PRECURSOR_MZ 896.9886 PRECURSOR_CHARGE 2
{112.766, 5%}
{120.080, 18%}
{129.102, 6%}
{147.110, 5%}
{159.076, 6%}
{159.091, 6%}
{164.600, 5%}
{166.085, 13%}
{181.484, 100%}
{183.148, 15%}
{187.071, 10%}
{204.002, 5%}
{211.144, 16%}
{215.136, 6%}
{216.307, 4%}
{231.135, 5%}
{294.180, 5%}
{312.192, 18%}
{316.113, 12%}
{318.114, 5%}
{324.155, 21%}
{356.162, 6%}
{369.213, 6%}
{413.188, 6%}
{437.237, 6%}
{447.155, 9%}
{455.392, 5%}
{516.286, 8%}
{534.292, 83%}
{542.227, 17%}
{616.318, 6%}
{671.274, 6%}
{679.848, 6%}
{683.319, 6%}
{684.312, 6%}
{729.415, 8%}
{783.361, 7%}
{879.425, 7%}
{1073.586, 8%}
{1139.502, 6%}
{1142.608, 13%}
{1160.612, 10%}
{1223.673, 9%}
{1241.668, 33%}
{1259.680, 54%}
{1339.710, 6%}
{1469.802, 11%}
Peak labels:
  120.08 immonium F
  159.08 int(TG)
  166.09 y1
  211.14 b2-17
  215.14 int(LT)
  294.18 int(PLT-18)
  312.19 int(PLT)
  324.16 y3
  369.21 int(PLTG)
  437.24 y4
  516.29 y5-18
  534.29 y5
  616.32 b6
  729.42 b7
  1073.59 b11
  1142.61 b12-18
  1160.61 b12
  1241.67 b13-18
  1259.68 b13
  1339.71 b14-17
  1469.80 b15
Assignment: KVDSSVLGSLSSVPLTGF (highly likely, 90%)
Modified residues: none; Calculated mass: 1791.9618 Da; From protein: Nuclear pore complex protein Nup50 (NUP50, Q9UKX7); Taxon: Homo sapiens; Specificity: one end was not made by the enzyme

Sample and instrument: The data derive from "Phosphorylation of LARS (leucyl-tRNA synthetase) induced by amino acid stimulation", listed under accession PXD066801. Species sampled: Homo sapiens. Sample details: strain: HEK293T; material: cells; genotype: overexpression of FLAG-tagged LARS; extract: anti-FLAG affinity purification, in-gel digest of LARS band. Proteins were proteolysed with trypsin. Data acquired on Orbitrap Eclipse.